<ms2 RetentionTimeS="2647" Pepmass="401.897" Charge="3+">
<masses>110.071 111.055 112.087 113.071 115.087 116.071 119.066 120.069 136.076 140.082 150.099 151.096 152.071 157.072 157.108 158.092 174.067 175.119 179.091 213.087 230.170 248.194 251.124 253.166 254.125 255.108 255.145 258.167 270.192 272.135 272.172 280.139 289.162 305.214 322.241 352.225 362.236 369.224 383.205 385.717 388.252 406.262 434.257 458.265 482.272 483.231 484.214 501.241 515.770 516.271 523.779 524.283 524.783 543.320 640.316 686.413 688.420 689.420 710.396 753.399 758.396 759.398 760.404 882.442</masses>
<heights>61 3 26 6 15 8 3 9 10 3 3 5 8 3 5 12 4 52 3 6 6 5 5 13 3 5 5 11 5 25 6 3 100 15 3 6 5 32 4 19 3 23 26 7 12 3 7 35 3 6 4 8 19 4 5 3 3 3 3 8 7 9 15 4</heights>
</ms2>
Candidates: {"[TMTpro]-ELRPDNR": 0.95}
Modifications: a TMTpro tag on the N-terminus
Elemental formula: C44[13C]7H87N15[15N]2O16
Monoisotopic mass: 1202.6692 Da
Bonds covered: 4 of 6
Source protein: Actin-binding protein WASF3 (WASF3, Q9UPY6)
Protein positions: 213-219
Organism: Homo sapiens
Measured neutral mass: 1202.669 Da
Fragment ions:
* 112.087 = R-NH3 immonium
* 157.108 = y1-H2O
* 158.092 = y1-NH3
* 175.119 = y1
* 213.087 = int. PD
* 251.124 = y4^2
* 270.192 = int. LR
* 272.135 = y2-NH3
* 289.162 = y2
* 305.214 = cleaved tag
* 352.225 = b3^2
* 385.717 = y6^2
* 406.262 = a1
* 434.257 = b1
* 458.265 = b5^2
* 482.272 = int. LRPD
* 483.231 = y4-H2O
* 484.214 = y4-NH3
* 501.241 = y4
* 640.316 = y5-NH3
* 686.413 = b3-NH3
* 753.399 = y6-NH3

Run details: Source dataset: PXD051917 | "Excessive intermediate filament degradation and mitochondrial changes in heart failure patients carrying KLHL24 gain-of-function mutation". The sample is from Homo sapiens. Digestion: trypsin. Peptides were fragmented with HCD and the spectra were recorded on Orbitrap Exploris 480.